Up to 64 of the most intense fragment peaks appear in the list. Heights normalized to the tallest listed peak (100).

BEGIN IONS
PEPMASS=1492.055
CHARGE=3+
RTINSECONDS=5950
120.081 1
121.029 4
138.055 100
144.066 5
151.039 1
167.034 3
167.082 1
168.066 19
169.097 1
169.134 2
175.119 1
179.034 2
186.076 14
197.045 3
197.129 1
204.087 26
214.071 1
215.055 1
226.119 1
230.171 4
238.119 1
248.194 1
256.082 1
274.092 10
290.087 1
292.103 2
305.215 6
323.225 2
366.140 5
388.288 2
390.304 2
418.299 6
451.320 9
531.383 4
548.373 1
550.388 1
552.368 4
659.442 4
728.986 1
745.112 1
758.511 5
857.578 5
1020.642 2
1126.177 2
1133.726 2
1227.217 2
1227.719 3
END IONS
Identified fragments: nothing assigned
ID: no peptide assigned

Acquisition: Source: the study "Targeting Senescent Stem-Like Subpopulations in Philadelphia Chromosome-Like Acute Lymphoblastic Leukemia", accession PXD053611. Biological source: Mus musculus. Conditions of this sample: run type: fraction series; material: leukemia cells from xenograft; health: CRLF2-rearranged Ph-like B-cell acute lymphoblastic leukemia; treatment: ruxolitinib in vivo; extract: TiO2 phosphopeptide enrichment; mixed channels: ruxolitinib 0, 3, 7, 28, 56 days in two xenograft models; fraction: 18. The protein sample was treated with trypsin for digestion. Precursors were fragmented using HCD; instrument: Q Exactive HF.